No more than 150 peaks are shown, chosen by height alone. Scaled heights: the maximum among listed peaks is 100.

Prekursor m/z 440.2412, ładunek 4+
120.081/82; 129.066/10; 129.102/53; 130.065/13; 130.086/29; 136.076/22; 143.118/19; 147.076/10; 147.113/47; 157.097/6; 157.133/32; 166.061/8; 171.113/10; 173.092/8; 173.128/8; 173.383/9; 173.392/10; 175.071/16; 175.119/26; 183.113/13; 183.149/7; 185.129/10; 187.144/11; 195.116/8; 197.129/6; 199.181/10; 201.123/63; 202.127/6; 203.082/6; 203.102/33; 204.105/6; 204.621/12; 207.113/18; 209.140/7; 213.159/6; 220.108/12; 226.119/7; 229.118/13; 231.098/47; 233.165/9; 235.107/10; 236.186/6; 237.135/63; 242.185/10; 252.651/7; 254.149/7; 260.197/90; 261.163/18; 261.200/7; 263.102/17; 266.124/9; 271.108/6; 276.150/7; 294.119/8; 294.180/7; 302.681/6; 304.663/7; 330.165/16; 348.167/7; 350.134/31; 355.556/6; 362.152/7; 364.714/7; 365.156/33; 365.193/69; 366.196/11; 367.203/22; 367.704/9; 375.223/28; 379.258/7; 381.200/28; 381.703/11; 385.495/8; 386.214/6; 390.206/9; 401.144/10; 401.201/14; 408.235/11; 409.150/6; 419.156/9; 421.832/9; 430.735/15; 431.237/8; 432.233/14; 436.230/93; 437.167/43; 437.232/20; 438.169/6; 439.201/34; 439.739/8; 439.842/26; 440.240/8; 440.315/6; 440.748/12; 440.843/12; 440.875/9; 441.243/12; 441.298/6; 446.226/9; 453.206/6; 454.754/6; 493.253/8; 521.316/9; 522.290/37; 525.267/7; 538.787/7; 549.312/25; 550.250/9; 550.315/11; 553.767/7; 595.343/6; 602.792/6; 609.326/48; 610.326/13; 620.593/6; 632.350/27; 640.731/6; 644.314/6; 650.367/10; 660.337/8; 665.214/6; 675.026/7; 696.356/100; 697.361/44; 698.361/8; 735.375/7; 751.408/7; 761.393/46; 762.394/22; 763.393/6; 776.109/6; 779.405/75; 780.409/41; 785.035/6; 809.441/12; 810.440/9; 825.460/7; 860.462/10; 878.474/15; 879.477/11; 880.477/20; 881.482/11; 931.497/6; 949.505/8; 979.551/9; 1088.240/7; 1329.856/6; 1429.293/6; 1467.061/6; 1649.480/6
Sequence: VHQALTEVAISSFDIK
How sure: high
Alternative assignments: nothing close
Chemical formula: C79H128N20O25
Theoretical neutral mass: 1756.9359 Da
Mass error: -0.1 ppm
Share of listed intensity explained: 72%
Bond coverage: 14 of 15
Neutral mass: 1756.936 Da
Residues whose order the peaks leave open: V1-H2
Fragment ions: 120.081 [imm F] | 129.102 [y1-H2O+] | 130.086 [y1-NH3+] | 143.118 [int. VA-CO] | 147.076 [int. SS-CO] | 147.113 [y1+] | 157.133 [int. AL-CO] | 171.113 [int. VA] | 173.128 [int. IS-CO] | 175.071 [int. SS] | 183.113 [int. IS-H2O] | 185.129 [int. AL] | 201.123 [int. IS] | 202.127 [int. IS isotope] | 203.102 [int. TE-CO] | 204.105 [int. TE-CO isotope] | 207.113 [int. SF-CO] | 209.140 [a2+] | 229.118 [int. EV] | 231.098 [int. TE] | 235.107 [int. SF] | 237.135 [b2+] | 242.185 [y2-H2O+] | 260.197 [y2+] | 261.200 [y2+ isotope] | 263.102 [int. FD] | 266.124 [int. HQ] | 330.165 [int. TEV] | 348.167 [b3-NH3+] | 350.134 [int. SFD] | 365.193 [b3+] | 366.196 [b3+ isotope] | 375.223 [y3+] | 381.200 [b7-H2O++] | 381.703 [b7-H2O++ isotope] | 390.206 [b7++] | 401.201 [int. TEVA] | 408.235 [a4+] | 430.735 [b8-H2O++] | 431.237 [b8-H2O++ isotope] | 432.233 [y8-NH3++] | 436.230 [b4+] | 437.167 [int. SSFD] | 437.232 [b4+ isotope] | 438.169 [int. SSFD isotope] | 440.240 [precursor++++] | 521.316 [a5+] | 522.290 [y4+] | 549.312 [b5+] | 550.315 [b5+ isotope] | 609.326 [y5+] | 610.326 [y5+ isotope] | 632.350 [b6-H2O+] | 650.367 [b6+] | 696.356 [y6+] | 697.361 [y6+ isotope] | 698.361 [y6+ 2nd isotope] | 751.408 [a7+] | 761.393 [b7-H2O+] | 762.394 [b7-H2O+ isotope] | 763.393 [b7-H2O+ 2nd isotope] | 779.405 [b7+] | 780.409 [b7+ isotope] | 809.441 [y7+] | 810.440 [y7+ isotope] | 860.462 [b8-H2O+] | 878.474 [b8+] | 879.477 [precursor++] | 880.477 [y8+] | 881.482 [y8+ isotope] | 931.497 [b9-H2O+] | 949.505 [b9+] | 979.551 [y9+]

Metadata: Experimental condition: organism: human gut microbiota; material: fecal microbes (stool). Proteolysis: trypsin. Instrument = Orbitrap Fusion; fragmentation = HCD.